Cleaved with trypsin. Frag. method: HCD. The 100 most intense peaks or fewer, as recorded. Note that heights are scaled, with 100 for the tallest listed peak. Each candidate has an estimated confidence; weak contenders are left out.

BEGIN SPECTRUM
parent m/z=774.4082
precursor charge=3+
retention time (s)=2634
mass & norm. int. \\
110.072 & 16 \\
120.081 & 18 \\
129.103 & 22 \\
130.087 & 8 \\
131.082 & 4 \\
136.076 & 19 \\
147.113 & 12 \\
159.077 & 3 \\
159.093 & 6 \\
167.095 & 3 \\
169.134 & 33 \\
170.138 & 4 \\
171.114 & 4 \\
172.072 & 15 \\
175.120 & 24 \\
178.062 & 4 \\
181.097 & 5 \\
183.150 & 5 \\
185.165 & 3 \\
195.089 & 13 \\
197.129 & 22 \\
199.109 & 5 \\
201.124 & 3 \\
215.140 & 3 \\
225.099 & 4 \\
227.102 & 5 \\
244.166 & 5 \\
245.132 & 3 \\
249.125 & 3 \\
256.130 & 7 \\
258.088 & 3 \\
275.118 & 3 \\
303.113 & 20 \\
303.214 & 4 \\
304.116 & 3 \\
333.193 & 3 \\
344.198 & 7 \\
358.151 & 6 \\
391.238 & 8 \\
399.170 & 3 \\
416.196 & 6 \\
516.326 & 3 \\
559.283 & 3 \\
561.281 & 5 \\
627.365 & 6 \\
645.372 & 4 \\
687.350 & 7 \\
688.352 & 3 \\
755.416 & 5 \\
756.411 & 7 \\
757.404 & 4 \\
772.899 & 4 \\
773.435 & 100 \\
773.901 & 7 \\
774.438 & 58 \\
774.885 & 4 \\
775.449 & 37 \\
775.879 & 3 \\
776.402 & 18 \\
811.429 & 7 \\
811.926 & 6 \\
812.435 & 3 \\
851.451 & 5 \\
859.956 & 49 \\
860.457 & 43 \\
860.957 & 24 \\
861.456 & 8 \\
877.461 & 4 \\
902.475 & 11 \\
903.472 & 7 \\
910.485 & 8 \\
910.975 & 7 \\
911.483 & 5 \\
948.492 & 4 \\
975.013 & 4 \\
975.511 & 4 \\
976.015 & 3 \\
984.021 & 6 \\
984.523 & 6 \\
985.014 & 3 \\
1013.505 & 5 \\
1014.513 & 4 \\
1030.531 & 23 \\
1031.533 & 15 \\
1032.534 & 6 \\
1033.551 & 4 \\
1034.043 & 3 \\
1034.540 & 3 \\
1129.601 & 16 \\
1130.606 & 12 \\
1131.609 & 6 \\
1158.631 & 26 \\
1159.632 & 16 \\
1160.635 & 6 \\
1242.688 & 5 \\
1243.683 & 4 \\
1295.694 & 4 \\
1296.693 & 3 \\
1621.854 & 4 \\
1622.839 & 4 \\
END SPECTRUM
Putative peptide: SAPVFTPPQTHPLASYPQNLR, probability 0.99
Formula: C106H161N29O30 | Calculated monoisotopic mass: 2320.1964 Da | Precursor error: +2.7 ppm | Intensity explained: 36% | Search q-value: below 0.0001 | Order not shown by the fragments: S1-A2, P8-T10, P12-L13, S15-Y16, P17-L20
Assigned peaks:
mz,ion
110.072,imm(H)
120.081,imm(F)
131.082,a2
136.076,imm(Y)
159.077,b2
175.120,y1
256.130,b3
344.198,internal PVF
561.281,internal PPQTH
627.365,y5
757.404,b15-18(2+)
811.429,y14(2+)
811.926,y14(2+) M+1
851.451,y15-17(2+)
859.956,y15(2+)
860.457,y15(2+) M+1
860.957,y15(2+) M+2
861.456,y15(2+) M+3
877.461,y7
910.485,y16(2+)
948.492,y8
975.013,y17-18(2+)
975.511,y17-18(2+) M+1
976.015,y17-18(2+) M+2
984.021,y17(2+)
984.523,y17(2+) M+1
1033.551,y18(2+)
1034.043,y18(2+) M+1
1034.540,y18(2+) M+2
1158.631,y10
1159.632,y10 M+1
1160.635,y10 M+2
1295.694,y11
1296.693,y11 M+1
1621.854,y14